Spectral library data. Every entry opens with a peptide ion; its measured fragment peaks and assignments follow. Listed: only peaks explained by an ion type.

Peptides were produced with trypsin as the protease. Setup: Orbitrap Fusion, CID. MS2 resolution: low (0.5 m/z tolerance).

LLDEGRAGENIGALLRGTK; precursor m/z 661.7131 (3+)
528.4 19 b10²⁺ or b5
574.4 20 y5
687.4 18 y6
757.2 24 y15²⁺
758.5 13 y7
815.5 70 y8
816.6 20 y8 M+1
821.4 20 y16²⁺
840.2 10 b16²⁺
879.2 100 y17²⁺
919.1 8 b18²⁺
928.6 8 y9
935.6 13 y18²⁺
1055.5 16 b10
ID confidence: confident, 99%

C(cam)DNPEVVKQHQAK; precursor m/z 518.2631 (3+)
276.0 19 b2
370.4 9 y6²⁺
373.1 8 b3-NH3
390.1 15 b3
419.7 11 y7²⁺
469.4 22 y8²⁺
483.3 8 y4
512.3 9 prec-H2O³⁺
582.5 100 y10²⁺
611.4 11 y5
616.3 8 b5
639.6 91 y11²⁺
697.1 25 y12²⁺
704.0 14 b12²⁺
739.5 6 y6
ID confidence: confident, 99%